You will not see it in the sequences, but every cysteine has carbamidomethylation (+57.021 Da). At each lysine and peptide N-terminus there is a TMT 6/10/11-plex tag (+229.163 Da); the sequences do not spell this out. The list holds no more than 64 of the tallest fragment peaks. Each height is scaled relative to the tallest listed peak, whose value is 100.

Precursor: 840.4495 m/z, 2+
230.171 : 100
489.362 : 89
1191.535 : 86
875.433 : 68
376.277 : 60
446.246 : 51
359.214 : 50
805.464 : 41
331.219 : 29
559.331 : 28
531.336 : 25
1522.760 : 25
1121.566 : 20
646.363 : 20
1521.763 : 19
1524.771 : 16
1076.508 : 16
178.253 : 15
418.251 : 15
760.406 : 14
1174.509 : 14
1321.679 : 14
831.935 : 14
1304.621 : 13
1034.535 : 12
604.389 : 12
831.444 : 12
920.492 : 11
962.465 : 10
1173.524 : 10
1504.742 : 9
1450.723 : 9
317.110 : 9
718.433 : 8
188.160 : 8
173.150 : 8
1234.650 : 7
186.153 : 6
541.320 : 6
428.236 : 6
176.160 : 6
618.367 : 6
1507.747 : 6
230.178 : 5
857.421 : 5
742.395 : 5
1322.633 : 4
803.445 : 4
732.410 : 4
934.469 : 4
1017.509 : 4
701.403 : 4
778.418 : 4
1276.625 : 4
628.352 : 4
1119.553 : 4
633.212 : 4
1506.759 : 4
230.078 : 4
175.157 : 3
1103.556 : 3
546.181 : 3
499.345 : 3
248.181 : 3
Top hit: ESLSNDSNDIK
P(correct): 0.99
PTMs: only the fixed ones; Formula: C64[13C]8H120N16[15N]2O27; Theoretical neutral mass: 1678.8779 Da; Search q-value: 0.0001; Protein match: Glutamyl-tRNA(Gln) amidotransferase subunit A (gatA, B8FXM3); Residues: 250-260; Precursor neutral mass: 1678.884 Da; Residues the ladder does not order: none
Annotation: 230.17: cleaved tag, 489.36: y2, 1191.54: b9, 875.43: b6, 376.28: y1, 446.25: b2, 359.21: b1, 805.46: y5, 331.22: a1, 559.33: b3, 531.34: a3, 1121.57: y8, 646.36: b4, 1076.51: b8, 418.25: a2, 760.41: b5, 1174.51: b9-NH3, 1321.68: y10, 831.94: parent-NH3++, 1304.62: b10, 1034.54: y7, 604.39: y3, 831.44: parent-H2O++, 920.49: y6, 962.47: b7, 1173.52: b9-H2O, 317.11: int(SND), 718.43: y4, 1234.65: y9, 541.32: b3-H2O, 428.24: b2-H2O, 618.37: a4, 857.42: b6-H2O, 742.40: b5-H2O, 732.41: a5, 934.47: a7, 1017.51: y7-NH3, 701.40: y4-NH3, 1276.63: a10, 628.35: b4-H2O, 230.08: int(ND), 1103.56: y8-H2O

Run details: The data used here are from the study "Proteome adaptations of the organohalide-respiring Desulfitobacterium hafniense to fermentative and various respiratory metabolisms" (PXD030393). organism=Desulfitobacterium hafniense DCB-2. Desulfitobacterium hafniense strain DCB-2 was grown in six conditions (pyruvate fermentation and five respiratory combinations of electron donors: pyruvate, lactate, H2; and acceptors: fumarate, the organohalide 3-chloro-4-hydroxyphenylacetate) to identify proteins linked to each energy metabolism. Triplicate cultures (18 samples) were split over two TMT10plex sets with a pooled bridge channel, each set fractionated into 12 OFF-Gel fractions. The proteins underwent trypsin digestion. The mass spectrometer used was Orbitrap Fusion Lumos, with HCD as the fragmentation method.